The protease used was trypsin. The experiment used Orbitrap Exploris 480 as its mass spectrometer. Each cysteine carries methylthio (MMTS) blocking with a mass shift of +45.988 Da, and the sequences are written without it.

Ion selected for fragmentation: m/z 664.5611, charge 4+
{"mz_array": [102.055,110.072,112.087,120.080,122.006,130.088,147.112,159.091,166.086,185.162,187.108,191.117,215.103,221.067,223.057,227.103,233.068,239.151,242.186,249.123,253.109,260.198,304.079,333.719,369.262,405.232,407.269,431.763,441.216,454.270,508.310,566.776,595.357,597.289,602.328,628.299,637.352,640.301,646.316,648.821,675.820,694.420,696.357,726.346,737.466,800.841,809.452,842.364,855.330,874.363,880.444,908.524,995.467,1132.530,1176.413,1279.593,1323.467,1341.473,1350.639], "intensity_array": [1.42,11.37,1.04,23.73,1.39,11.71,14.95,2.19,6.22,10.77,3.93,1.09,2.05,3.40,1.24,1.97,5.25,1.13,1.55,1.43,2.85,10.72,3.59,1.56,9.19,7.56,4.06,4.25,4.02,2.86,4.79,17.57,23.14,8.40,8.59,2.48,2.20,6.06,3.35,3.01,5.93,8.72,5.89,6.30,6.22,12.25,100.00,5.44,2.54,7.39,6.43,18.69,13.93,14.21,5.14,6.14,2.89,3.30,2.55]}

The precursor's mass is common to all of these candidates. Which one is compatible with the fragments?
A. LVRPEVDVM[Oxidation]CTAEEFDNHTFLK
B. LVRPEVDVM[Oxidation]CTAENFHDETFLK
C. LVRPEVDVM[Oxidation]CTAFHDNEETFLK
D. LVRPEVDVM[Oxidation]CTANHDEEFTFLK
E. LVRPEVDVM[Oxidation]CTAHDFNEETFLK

C; LVRPEVDVM[Oxidation]CTAFHDNEETFLK. Ion matches (b and y): 17 for A, 18 for B, 22 for C, 17 for D and 19 for E.

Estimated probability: 0.99
Assigned peaks: y1 at 147.112; y2 at 260.198; y3 at 407.269; y4 at 508.310; y5 at 637.352; y7 at 880.444; y8 at 995.467; y9 at 1132.530; y9²⁺ at 566.776; y10 at 1279.593; y10²⁺ at 640.301; y11 at 1350.639; y11²⁺ at 675.820; y12²⁺ at 726.346; y13²⁺ at 800.841; y14²⁺ at 874.363; b3 at 369.262; b5 at 595.357; b6 at 694.420; b7 at 809.452; b7²⁺ at 405.232; b8 at 908.524; y1-NH3 at 130.088; y2-H2O at 242.186; y14-CH4SO²⁺ at 842.364; a2 at 185.162; internal-VD-CO at 187.108; internal-VD at 215.103; internal-PE at 227.103; internal-TF at 249.123; Imm-E at 102.055; Imm-H at 110.072; Imm-R-NH3 at 112.087; Imm-F at 120.080